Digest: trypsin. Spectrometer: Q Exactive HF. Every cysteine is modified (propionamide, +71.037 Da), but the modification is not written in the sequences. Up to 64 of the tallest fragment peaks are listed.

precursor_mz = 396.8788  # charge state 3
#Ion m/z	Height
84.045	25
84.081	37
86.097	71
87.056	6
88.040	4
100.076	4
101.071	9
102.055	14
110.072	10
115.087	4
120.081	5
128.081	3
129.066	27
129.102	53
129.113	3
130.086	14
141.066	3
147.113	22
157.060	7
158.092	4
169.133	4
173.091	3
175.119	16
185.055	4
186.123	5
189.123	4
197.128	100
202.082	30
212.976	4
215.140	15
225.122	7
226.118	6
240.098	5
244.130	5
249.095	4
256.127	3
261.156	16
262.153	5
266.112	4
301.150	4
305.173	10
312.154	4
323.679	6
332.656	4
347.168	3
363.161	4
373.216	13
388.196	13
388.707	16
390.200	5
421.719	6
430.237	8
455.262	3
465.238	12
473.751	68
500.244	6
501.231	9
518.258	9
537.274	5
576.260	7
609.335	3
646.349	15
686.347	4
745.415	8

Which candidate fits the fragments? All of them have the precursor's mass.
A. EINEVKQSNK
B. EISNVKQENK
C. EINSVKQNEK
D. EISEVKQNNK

B: EISNVKQENK. The matched b and y ions number 3 for A, 10 for B, 8 for C and 4 for D.

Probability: 0.99
Peak annotations:
ion	m/z
Imm-E-H2O	84.045
Imm-K-NH3	84.081
Imm-L/I	86.097
Imm-N	87.056
Imm-Q	101.071
a1	102.055
y1-H2O	129.102
y1-NH3	130.086
y1	147.113
internal SN	202.082
a2	215.140
b2-H2O	225.122
y2-NH3	244.130
y2	261.156
internal SNV	301.150
b3-H2O	312.154
y5++	323.679
y6++	373.216
y3	390.200
y7-NH3++	421.719
y7++	430.237
y8-NH3++	465.238
y8++	473.751
y4-H2O	500.244
y4-NH3	501.231
y4	518.258
y5	646.349
y6	745.415